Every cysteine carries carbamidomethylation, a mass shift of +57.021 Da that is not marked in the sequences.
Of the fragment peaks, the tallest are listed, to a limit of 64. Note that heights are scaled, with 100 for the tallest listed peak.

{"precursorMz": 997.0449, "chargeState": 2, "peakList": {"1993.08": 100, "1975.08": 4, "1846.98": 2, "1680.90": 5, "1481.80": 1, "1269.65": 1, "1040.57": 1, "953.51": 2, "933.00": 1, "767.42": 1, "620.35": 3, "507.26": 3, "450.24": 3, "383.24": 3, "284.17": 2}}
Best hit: VNVHGIFSVSSAALVEVHK - high, 99%
Modifications: none; Molecular formula: C90H145N25O26; Error: -2.0 ppm; Source protein: Heat shock 70 kDa protein 4 (Hspa4, Q61316); Protein positions: 484-502; Observed mass: 1992.075 Da; Residues whose order the peaks leave open: V1-V3, S8-V9, S10-A13, L14-V15
Interpreted peaks: y(2) = 284.17; y(3) = 383.24; b(4) = 450.24; b(5) = 507.26; b(6) = 620.35; b(7) = 767.42; b(9) = 953.51; y(10) = 1040.57; b(13) = 1269.65; b(15) = 1481.80; y(16) = 1680.90; b(18) = 1846.98; prec = 1993.08

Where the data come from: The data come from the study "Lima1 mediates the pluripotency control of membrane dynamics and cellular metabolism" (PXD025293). Sample organism: Mus musculus. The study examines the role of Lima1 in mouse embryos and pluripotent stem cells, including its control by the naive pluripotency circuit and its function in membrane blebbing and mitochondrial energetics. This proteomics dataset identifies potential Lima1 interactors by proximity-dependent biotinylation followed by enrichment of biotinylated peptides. The sample: treatment: proximity-dependent biotinylation of Lima1 interactors; extract: anti-biotin antibody enrichment of biotinylated peptides. The protein sample was treated with trypsin for digestion. Instrument: timsTOF Pro. Processing: isotope clusters collapsed and converted to charge 1; other peaks left as measured.